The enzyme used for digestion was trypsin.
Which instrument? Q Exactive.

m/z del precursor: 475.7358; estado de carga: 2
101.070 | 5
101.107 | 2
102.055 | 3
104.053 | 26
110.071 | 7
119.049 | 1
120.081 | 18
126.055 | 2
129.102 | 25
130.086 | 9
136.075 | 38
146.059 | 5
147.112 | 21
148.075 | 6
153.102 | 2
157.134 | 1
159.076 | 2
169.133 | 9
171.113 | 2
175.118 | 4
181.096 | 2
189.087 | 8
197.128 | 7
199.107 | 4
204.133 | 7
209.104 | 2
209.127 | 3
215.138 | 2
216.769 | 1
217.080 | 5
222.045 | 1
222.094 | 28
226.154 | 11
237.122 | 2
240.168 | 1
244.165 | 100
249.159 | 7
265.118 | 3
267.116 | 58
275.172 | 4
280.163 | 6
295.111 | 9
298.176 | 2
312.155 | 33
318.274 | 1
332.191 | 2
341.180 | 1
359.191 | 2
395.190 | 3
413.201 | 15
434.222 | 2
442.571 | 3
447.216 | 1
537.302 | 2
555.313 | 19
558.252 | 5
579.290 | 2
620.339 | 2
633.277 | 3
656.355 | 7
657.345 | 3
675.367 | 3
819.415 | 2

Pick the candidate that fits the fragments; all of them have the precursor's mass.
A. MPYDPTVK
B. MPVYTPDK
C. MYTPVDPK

C, which is MYTPVDPK. Matched b and y ion counts: 3 for A, 4 for B and 7 for C.

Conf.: almost certain, 99%
Peak annotations:
244.165 → y2
267.116 → a2
136.075 → imm(Y)
312.155 → internal-PVD
104.053 → imm(M)
129.102 → y1-H2O
147.112 → y1
555.313 → y5
413.201 → internal-TPVD
226.154 → y2-H2O
295.111 → b2
130.086 → y1-NH3
169.133 → internal-PV-CO
656.355 → y6
197.128 → internal-PV
280.163 → internal-TPV-H2O
199.107 → internal-TP
265.118 → internal-YT
171.113 → internal-TP-CO
237.122 → internal-YT-CO
359.191 → y3
101.107 → imm(K)
181.096 → internal-TP-H2O
298.176 → internal-TPV
819.415 → y7
537.302 → y5-H2O
341.180 → y3-H2O